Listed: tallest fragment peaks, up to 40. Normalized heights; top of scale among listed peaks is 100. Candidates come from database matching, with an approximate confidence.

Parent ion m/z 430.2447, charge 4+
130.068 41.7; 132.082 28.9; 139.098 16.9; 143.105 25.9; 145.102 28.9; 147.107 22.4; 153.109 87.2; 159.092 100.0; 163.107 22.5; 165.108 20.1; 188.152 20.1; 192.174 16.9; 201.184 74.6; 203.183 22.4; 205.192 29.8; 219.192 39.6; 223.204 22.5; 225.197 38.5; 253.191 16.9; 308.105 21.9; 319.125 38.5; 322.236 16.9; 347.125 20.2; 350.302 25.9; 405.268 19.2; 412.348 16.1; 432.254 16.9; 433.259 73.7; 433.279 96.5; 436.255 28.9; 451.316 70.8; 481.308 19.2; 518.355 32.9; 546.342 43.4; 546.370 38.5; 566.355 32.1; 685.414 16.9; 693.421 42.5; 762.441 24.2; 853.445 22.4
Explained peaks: 451.316 y(1) +K(itraq8); 566.355 y(2) +D; 433.259 y(4)^2 +WI; 433.279 b(1) +(itraq8)-Q; 693.421 b(3) +LF; 853.445 b(4) +C(cam); 518.355 a(2); 159.092 immonium W
Rank 1: (itraq8)-QLFC(cam)WIDK(itraq8), uncertain; or (itraq8)-QLFC(cam)WLDK(itraq8), uncertain
Measured neutral mass: 1716.950 Da

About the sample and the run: Sampled organism(s): Felis catus. Sample details: time: 7 days post-infection. The peptides result from digestion with trypsin. The measurements were made on TripleTOF 5600.